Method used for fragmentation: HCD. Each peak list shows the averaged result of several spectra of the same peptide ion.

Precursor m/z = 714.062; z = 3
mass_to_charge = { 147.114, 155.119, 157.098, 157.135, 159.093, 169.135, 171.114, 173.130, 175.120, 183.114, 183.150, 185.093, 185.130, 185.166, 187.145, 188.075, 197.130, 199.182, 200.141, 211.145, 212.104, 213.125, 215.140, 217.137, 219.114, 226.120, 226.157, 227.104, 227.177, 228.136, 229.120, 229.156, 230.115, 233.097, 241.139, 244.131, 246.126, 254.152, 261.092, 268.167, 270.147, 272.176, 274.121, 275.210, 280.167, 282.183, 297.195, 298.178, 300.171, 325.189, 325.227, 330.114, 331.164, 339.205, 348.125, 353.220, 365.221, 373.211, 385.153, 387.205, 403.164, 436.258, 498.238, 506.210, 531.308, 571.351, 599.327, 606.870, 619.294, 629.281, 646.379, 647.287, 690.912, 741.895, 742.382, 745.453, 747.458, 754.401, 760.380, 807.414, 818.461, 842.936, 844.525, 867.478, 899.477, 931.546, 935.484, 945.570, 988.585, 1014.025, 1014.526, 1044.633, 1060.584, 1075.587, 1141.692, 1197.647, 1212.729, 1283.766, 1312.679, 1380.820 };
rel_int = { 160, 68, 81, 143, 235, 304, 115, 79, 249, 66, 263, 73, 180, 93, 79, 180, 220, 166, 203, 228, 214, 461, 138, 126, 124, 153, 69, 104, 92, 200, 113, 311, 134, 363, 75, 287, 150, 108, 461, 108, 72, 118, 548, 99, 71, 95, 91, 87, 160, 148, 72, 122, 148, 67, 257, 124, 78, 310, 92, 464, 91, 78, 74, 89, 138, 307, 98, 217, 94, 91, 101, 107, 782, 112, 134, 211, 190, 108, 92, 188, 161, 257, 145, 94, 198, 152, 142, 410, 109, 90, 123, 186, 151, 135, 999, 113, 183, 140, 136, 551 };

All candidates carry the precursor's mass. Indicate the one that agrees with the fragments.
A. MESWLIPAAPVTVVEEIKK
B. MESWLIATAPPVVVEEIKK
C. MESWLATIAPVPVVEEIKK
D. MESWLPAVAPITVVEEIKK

A, MESWLIPAAPVTVVEEIKK. Counting the matched b and y ions gives 19 for A, 12 for B, 9 for C and 10 for D.

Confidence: 0.99
Assigned peaks:
| m/z | ion |
|---|---|
| 147.114 | y1 |
| 275.210 | y2 |
| 646.379 | y5 |
| 745.453 | y6 |
| 844.525 | y7 |
| 945.570 | y8 |
| 1044.633 | y9 |
| 1141.692 | y10 |
| 571.351 | y10++ |
| 1212.729 | y11 |
| 606.870 | y11++ |
| 1283.766 | y12 |
| 1380.820 | y13 |
| 690.912 | y13++ |
| 747.458 | y14++ |
| 261.092 | b2 |
| 348.125 | b3 |
| 647.287 | b5 |
| 760.380 | b6 |
| 931.546 | y17-H2O++ |
| 330.114 | b3-H2O |
| 629.281 | b5-H2O |
| 233.097 | a2 |
| 619.294 | a5 |
| 268.167 | int(APV) |
| 280.167 | int(PVT-H2O) |
| 282.183 | int(IPA) |
| 298.178 | int(PVT) |
| 339.205 | int(AAPV) |
| 353.220 | int(IPAA) |
| 385.153 | int(ESW-H2O) |
| 387.205 | int(SWL) |
| 403.164 | int(ESW) |
| 436.258 | int(PAAPV) |
| 159.093 | immonium W |